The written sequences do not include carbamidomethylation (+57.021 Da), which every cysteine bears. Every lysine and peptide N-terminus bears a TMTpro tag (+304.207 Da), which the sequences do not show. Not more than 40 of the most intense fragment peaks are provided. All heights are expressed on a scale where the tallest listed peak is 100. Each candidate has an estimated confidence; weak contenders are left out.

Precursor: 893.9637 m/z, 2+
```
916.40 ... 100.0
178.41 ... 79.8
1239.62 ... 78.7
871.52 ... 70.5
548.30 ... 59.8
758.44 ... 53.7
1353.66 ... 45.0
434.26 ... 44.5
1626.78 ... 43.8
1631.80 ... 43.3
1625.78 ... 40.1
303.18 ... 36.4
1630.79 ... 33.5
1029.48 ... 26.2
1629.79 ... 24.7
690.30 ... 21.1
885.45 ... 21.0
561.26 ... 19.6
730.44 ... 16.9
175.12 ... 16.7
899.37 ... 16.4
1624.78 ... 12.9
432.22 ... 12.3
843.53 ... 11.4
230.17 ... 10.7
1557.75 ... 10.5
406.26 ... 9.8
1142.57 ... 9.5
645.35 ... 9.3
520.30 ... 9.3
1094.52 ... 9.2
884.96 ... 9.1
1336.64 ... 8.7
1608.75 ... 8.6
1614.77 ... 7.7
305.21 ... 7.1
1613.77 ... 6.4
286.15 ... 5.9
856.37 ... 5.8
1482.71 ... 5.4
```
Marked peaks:
ion	m/z
y1+	175.12
y2-NH3+	286.15
y2+	303.18
intact tag	305.21
a1+	406.26
y3+	432.22
b1+	434.26
a2+	520.30
b2+	548.30
y4+	561.26
b3+	645.35
y5+	690.30
a4+	730.44
b4+	758.44
a5+	843.53
b5+	871.52
p-H2O++	884.96
p-NH3++	885.45
y7-NH3+	899.37
y7+	916.40
y8+	1029.48
y9+	1142.57
y10+	1239.62
y11-NH3+	1336.64
y11+	1353.66
Ranking:
#1 ENPLLPEEEEQR (99%)
Chemical formula: C70[13C]7H124N18[15N]2O28; Error: +3.3 ppm; Share of listed intensity explained: 68%; Cleavages seen: 10 of 11; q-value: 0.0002; Observed mass: 1785.913 Da

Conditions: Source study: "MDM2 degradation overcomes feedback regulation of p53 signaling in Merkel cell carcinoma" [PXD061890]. Organism(s): Homo sapiens. Proteolytic enzyme: trypsin. MS/MS on Orbitrap Fusion Lumos, fragmentation by HCD.